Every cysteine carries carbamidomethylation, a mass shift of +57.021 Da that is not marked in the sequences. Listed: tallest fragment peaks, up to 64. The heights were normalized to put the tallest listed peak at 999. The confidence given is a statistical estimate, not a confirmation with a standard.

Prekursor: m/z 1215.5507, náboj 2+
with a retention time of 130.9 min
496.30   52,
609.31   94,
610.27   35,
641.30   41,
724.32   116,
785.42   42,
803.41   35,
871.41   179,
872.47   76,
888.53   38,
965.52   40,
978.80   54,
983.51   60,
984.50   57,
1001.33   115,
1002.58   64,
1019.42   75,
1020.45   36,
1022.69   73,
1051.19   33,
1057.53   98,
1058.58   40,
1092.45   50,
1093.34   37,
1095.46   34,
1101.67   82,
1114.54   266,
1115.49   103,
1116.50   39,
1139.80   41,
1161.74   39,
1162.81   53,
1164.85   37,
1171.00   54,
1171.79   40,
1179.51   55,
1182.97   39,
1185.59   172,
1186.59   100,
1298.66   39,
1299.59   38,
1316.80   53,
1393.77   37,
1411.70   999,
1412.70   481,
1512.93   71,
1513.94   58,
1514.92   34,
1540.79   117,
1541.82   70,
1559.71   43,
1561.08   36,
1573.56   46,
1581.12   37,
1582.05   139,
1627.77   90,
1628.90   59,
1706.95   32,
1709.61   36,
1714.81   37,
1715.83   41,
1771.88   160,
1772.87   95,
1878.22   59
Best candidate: DLSASGQGSSEPEAGWFDLFSSR
ID confidence: high, 99%
Modifications: none | Chemical formula: C105H152N28O39 | Theoretical neutral mass: 2429.0771 Da | Error: +4.0 ppm | Explained intensity: 73% | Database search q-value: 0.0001
Assigned peaks:
ion	m/z
y4	496.30
y5	609.31
y5 M+1	610.27
b7-H2O	641.30
y6	724.32
b9-H2O	785.42
b9	803.41
y7	871.41
b11-H2O	1001.33
b11	1019.42
b11 M+1	1020.45
y19^2	1022.69
y8	1057.53
y8 M+1	1058.58
y21^2	1101.67
y9	1114.54
y9 M+1	1115.49
b12	1116.50
y10	1185.59
y10 M+1	1186.59
b14-H2O	1298.66
y12-H2O	1393.77
y12	1411.70
y12 M+1	1412.70
y13	1540.79
y13 M+1	1541.82
b16	1559.71
y14	1627.77
y14 M+1	1628.90
y15	1714.81
y15 M+1	1715.83
y16	1771.88
y16 M+1	1772.87

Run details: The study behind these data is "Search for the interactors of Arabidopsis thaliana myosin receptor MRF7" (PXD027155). The analysed material came from Arabidopsis thaliana. Sample details: strain: Col-0; material: whole seedlings; genotype: overexpression of GFP-MRF7; treatment: GFP-Trap pull-down; time: 2 weeks; medium: half-strength MS agar; extract: GFP-Trap co-immunoprecipitate, in-gel trypsin digest. Proteolysis was carried out with trypsin. Which instrument and fragmentation? LTQ Orbitrap Velos and CID. Expect fragment mass errors of up to 0.5 m/z.